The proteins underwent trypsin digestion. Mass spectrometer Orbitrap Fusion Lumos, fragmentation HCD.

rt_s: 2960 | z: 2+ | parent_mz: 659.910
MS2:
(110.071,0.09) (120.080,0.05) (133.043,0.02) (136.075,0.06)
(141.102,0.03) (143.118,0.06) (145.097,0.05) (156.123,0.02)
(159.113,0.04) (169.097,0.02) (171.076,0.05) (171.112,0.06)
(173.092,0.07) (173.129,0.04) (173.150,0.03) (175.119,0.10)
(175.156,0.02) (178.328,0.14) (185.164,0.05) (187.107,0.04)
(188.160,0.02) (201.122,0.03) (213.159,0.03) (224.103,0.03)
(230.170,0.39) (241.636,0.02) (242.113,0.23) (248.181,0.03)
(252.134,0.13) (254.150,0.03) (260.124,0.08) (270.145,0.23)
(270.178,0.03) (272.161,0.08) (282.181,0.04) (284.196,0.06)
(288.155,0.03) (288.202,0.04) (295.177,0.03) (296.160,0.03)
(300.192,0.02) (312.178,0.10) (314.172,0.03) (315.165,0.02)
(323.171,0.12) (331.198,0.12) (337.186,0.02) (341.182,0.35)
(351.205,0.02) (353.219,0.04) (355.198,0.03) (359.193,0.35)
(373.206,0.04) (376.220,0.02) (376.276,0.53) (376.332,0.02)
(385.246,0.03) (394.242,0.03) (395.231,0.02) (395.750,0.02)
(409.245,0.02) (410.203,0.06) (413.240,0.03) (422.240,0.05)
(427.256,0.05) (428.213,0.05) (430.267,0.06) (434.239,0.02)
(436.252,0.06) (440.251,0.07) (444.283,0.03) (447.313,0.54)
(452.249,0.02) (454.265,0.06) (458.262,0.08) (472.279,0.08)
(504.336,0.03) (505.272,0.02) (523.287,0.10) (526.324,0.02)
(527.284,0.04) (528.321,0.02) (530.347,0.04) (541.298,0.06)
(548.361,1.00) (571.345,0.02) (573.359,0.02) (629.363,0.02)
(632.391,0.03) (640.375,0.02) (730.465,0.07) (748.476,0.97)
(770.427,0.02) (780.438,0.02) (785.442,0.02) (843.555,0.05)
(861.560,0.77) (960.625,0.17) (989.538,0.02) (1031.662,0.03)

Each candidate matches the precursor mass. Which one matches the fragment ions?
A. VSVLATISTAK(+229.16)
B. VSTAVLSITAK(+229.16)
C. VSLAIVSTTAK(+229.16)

Answer B: VSTAVLSITAK(+229.16).

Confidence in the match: secure, 99%
Fragment matches: 548.36 y3+; 748.48 y5+; 861.56 y6+; 447.31 y2+; 376.28 y1+; 230.17 whole tag; 359.19 b4+; 341.18 b4-H2O+; 242.11 int(STA-H2O); 270.15 b3-H2O+; 960.63 y7+; 331.20 a4+; 260.12 int(STA); 272.16 int(TAV); 458.26 b5+; 730.47 y5-H2O+; 173.09 int(TA); 440.25 b5-H2O+; 430.27 a5+; 143.12 int(AV-CO); 284.20 int(AVL); 171.11 int(AV); 843.56 y6-H2O+; 145.10 int(TA-CO); 185.16 int(VL-CO); 282.18 int(VLS-H2O); 187.11 b2+; 530.35 y3-H2O+; 373.21 int(SITA); 159.11 a2+; 173.13 int(LS-CO); 1031.66 y8+; 213.16 int(VL); 288.16 b3+; 201.12 int(LS); 385.25 int(TAVL); 254.15 int(TAV-H2O); 300.19 int(VLS); 169.10 b2-H2O+; 571.35 b6+